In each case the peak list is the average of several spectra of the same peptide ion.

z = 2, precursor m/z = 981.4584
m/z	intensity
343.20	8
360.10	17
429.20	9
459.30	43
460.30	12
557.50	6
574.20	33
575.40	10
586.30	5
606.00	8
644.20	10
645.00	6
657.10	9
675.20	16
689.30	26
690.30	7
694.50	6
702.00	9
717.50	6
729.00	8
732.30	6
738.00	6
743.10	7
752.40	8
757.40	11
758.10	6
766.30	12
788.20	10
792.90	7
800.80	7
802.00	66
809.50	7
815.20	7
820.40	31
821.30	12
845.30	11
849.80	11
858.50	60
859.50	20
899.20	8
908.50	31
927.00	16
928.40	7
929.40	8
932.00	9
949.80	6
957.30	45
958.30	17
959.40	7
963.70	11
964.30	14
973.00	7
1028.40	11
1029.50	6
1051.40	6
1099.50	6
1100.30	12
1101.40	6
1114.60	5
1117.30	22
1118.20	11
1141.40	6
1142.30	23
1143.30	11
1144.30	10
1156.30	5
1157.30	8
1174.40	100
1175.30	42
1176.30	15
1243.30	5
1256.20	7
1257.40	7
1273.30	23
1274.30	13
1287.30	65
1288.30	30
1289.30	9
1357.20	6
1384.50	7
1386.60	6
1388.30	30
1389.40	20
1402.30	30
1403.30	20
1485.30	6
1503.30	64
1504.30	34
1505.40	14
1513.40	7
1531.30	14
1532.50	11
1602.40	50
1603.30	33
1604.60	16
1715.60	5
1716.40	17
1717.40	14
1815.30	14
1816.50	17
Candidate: VFIAEDLGC(+57.02)HMDDVNVK (confidence 0.99)
PTMs: carbamidomethylation on C9
Molecular formula: C84H132N22O28S2
Backbone bonds with an ion: 15 of 16
Source protein: 2-C-methyl-D-erythritol 2,4-cyclodiphosphate synthase (ispF, P62617)
Peak labels:
459.30  y4
574.20  y5
689.30  y6
820.40  y7
957.30  y8
1117.30  y9
1174.40  y10
1287.30  y11
644.20  y11++
1402.30  y12
1531.30  y13
766.30  y13++
1602.40  y14
1715.60  y15
932.00  y16++
675.20  b6
788.20  b7
845.30  b8
1142.30  b10
1273.30  b11
1388.30  b12
1503.30  b13
1716.40  b15
908.50  b16++
1100.30  y9-NH3
1156.30  y10-H2O
1157.30  y10-NH3
1384.50  y12-H2O
1513.40  y13-H2O
657.10  b6-H2O
1485.30  b13-H2O
360.10  y3 or b3
802.00  y14++ or b14++
858.50  y15++ or b15++
460.30  y4 iso1
690.30  y6 iso1
821.30  y7 iso1
958.30  y8 iso1
1101.40  y9-NH3 iso1
1118.20  y9 iso1
1143.30  b10 iso1
1175.30  y10 iso1
1274.30  b11 iso1
1288.30  y11 iso1
1389.40  b12 iso1
1403.30  y12 iso1
1504.30  b13 iso1
1532.50  y13 iso1
1603.30  y14 iso1
1717.40  b15 iso1

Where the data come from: The sample material stems from Escherichia coli. Fragmentation: CID. Fragment m/z values are accurate only to about 0.5.